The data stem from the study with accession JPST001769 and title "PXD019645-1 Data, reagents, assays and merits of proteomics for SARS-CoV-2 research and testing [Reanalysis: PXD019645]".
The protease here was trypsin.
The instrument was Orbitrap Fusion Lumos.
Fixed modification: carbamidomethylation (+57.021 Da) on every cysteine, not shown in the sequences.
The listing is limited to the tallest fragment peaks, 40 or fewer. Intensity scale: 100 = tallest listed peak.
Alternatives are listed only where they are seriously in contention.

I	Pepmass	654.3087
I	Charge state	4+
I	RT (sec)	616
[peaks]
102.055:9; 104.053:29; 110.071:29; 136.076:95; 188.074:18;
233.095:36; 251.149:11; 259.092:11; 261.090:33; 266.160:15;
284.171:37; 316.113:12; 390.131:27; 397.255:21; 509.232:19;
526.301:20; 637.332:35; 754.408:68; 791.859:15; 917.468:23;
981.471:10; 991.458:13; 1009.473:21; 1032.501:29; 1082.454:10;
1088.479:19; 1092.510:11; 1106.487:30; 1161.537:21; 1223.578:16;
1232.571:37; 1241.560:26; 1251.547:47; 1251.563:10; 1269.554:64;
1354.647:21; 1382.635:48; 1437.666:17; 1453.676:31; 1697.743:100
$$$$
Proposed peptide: MEEILHEHSYIAEDYVEELHK
Match confidence: 0.99
Elemental formula: C116H172N28O39S | Calculated mass: 2613.2057 Da | Share of listed intensity explained: 89% | Backbone bonds with an ion: 12 of 20 | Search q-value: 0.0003 | Precursor neutral mass: 2613.206 Da
Peak identities: 1697.743 = b14; 136.076 = imm. Y; 754.408 = y6; 1269.554 = b10; 1382.635 = b11; 1251.547 = b10-H2O; 1232.571 = y10; 284.171 = y2; 233.095 = a2; 637.332 = y5-H2O; 261.090 = b2; 1453.676 = b12; 1106.487 = b9; 104.053 = imm. M; 1032.501 = y8; 110.071 = imm. H; 390.131 = b3; 1241.560 = a10; 917.468 = y7; 1161.537 = y9; 1354.647 = a11; 397.255 = y3; 526.301 = y4; 509.232 = internal EELH; 1088.479 = b9-H2O; 791.859 = b13²⁺; 266.160 = y2-H2O; 316.113 = internal AED; 251.149 = internal LH; 259.092 = internal EE; 102.055 = imm. E